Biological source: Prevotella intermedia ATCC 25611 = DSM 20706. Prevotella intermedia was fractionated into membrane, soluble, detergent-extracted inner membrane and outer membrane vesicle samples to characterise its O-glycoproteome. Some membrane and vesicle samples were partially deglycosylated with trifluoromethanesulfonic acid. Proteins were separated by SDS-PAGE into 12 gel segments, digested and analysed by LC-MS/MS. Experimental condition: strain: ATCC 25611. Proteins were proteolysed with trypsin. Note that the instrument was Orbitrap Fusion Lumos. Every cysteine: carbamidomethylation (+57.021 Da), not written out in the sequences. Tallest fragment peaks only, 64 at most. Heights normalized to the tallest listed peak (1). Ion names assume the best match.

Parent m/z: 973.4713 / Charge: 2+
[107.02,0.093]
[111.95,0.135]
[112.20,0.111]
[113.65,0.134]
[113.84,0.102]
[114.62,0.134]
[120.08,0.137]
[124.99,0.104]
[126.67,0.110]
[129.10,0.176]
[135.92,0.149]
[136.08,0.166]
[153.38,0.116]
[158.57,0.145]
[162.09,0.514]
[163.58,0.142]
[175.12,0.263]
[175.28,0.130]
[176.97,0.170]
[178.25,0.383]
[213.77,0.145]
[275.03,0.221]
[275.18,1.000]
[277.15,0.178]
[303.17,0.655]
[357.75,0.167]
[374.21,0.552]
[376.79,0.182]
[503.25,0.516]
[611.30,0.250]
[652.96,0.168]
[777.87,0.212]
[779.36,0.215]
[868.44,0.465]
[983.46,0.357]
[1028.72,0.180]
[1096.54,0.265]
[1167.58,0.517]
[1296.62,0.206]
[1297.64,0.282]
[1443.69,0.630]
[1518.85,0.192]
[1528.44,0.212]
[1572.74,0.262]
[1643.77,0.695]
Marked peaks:
immonium F: 120.08
immonium Y: 136.08
y1: 175.12
a2: 275.18
b2: 303.17
b3: 374.21
b4: 503.25
y5: 611.30
y13-H2O 2+: 777.87
b6: 779.36
y7: 868.44
y8: 983.46
y9: 1096.54
y10: 1167.58
y11: 1296.62
y12: 1443.69
y13: 1572.74
y14: 1643.77
Top candidate: (+26.02)-IYAEFEALDKEYAAMR
Confidence: fairly confident, 85%
Calculated mass: 1944.9291 Da; Error: -0.6 ppm; Neutral mass: 1944.928 Da; Stretches of unproven order: I1-Y2, K10-E11, Y12-M15